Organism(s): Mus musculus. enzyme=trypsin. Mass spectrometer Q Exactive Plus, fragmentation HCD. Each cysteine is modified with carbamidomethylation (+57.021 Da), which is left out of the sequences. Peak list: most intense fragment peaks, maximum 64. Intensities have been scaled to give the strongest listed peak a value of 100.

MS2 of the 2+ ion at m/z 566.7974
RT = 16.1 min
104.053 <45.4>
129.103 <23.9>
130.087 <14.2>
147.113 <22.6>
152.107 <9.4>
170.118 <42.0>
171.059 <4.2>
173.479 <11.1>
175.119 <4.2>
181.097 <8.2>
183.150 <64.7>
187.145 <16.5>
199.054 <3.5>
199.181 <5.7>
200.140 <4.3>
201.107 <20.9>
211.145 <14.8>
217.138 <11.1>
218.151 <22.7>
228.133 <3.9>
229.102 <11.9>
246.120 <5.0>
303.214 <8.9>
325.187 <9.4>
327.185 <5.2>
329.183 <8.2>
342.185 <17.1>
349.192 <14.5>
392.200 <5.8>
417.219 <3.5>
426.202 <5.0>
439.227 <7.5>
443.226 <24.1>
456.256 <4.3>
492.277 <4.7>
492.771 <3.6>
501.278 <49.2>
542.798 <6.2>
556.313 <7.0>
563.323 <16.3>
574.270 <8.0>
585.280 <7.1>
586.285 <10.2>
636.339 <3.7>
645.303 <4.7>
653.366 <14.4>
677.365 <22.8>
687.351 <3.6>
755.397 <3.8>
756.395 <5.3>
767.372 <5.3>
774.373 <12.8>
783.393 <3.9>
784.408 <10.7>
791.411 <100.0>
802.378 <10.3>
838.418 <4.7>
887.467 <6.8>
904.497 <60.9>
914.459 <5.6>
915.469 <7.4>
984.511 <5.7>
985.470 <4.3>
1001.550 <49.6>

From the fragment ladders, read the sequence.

The neutral mass of the precursor (m/z 566.7974, 2+) is 1131.580 Da.

The y series goes from the C-terminus, and its starting value is water plus a proton (19.018):
y1 147.113: +128.095 = K
y2 218.151: +71.038 = A
y3 349.192: +131.041 = M
y(n) 563.323: +214.131 = maybe L/I + T; order not shown
y(n) 677.365: +114.042 = N
y(n) 791.411: +114.046 = N
y(n) 904.497: +113.086 = L/I
y(n) 1001.550: +97.053 = P
From the final y ion to the full peptide (MH+): 131.04 = M

The b series goes from the N-terminus, and its starting value is a proton (1.007):
b2 229.102: +228.095 = maybe D + L/I, or E + V, or M + P, or N + N; order not shown
b3 342.185: +113.083 = L/I
b(n) 784.408: +442.223 = a stretch that the mass alone does not identify
Last b -> MH+ - H2O (whole peptide): 330.17 = a stretch that the mass alone does not identify

From these steps alone: MPLNN{214.131}MAK. I and L are not distinguished.

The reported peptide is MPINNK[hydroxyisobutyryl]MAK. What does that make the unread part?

214.131 Da is K[hydroxyisobutyryl], whose residues add up to 214.132.
Total: 1131.578 Da calculated, 1131.580 Da from the precursor.

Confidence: strong, 90%
Interpreted peaks: 104.053 [immonium M], 129.103 [y1-18], 130.087 [y1-17], 147.113 [y1], 183.150 [int(PI-28)], 200.140 [y2-18], 201.107 [a2], 211.145 [int(PI)], 218.151 [y2], 228.133 [int(IN)], 229.102 [b2], 325.187 [int(PIN)], 329.183 [int(NK[hydroxyisobutyryl])], 342.185 [b3], 349.192 [y3], 417.219 [int(K[hydroxyisobutyryl]MA)], 443.226 [int(NNK[hydroxyisobutyryl])], 492.771 [y8-17^2], 501.278 [y8^2], 556.313 [int(INNK[hydroxyisobutyryl])], 563.323 [y4], 574.270 [int(NNK[hydroxyisobutyryl]M)], 653.366 [int(PINNK[hydroxyisobutyryl])], 677.365 [y5], 767.372 [b6-17], 784.408 [b6], 791.411 [y6], 887.467 [y7-17], 904.497 [y7], 984.511 [y8-17], 1001.550 [y8]